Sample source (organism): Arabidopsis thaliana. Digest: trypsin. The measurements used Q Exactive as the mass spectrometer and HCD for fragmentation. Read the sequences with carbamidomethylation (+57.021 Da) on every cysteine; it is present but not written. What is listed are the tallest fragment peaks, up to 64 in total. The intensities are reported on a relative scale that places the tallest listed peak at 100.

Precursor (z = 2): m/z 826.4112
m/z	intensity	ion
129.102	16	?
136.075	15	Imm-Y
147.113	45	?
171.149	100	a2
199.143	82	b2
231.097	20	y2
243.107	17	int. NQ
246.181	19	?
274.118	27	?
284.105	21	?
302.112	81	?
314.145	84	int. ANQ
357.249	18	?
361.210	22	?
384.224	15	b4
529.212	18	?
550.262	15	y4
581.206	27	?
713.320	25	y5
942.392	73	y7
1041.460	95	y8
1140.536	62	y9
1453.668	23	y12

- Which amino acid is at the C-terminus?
  D (aspartate).

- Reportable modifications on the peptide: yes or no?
  No modification to report.

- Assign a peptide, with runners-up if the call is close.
  VVANQVVDNYYRPD
Posterior probability: 99%

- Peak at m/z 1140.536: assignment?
  m/z 1140.536 is due to y9, that is, the last 9 residues (VVDNYYRPD), charge 1+.

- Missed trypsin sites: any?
  No site was missed.

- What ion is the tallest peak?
  The peak at m/z 171.149 is a2: the first 2 residues (VV), charge 1+, minus CO.

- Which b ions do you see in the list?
  b2 and b4.